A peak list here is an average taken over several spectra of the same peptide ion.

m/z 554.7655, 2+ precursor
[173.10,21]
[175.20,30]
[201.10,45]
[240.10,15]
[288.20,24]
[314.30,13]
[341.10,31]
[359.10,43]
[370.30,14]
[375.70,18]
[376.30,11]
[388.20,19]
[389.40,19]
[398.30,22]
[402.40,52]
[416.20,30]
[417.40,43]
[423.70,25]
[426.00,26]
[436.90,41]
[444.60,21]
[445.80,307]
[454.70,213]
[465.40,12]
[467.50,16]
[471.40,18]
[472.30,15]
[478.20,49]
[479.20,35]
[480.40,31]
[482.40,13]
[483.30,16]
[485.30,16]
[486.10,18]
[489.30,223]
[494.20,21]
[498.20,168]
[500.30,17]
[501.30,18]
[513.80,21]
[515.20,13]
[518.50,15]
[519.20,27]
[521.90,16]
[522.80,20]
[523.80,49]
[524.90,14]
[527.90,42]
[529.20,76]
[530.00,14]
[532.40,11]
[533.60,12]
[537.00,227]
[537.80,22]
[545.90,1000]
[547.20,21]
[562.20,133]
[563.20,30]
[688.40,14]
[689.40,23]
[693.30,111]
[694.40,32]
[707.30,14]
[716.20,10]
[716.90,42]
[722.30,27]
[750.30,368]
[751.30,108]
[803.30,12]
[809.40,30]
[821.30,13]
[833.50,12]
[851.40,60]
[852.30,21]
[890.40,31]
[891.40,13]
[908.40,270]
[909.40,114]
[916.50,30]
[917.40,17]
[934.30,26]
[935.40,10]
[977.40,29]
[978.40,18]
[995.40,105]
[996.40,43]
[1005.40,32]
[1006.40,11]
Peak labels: {"173.10": "a2", "175.20": "y1", "201.10": "b2", "288.20": "y2", "341.10": "b4-H2O", "359.10": "b4", "416.20": "b5", "445.80": "y8-H2O^2", "454.70": "y8^2", "489.30": "y9-H2O^2", "498.20": "y9^2", "519.20": "a6", "529.20": "b6-H2O", "545.90": "precursor-H2O^2", "547.20": "b6", "562.20": "y4", "563.20": "y4 13C", "693.30": "y5", "694.40": "y5 13C", "750.30": "y6", "751.30": "y6 13C", "851.40": "y7", "852.30": "y7 13C", "890.40": "y8-H2O", "908.40": "y8", "909.40": "y8 13C", "934.30": "b9", "935.40": "b9 13C", "977.40": "y9-H2O", "995.40": "y9", "996.40": "y9 13C"}
What it could be: {"ISGTGMC[Carbamidomethyl]NIR": "firm"}
Chemical formula: C43H77N15O15S2
Taxon: Escherichia coli
Order not fixed by the main ion series: C7-N8

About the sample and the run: Organism: Escherichia coli. Fragmentation mode: CID. Fragments were measured at unit resolution, so match them within 0.5 m/z.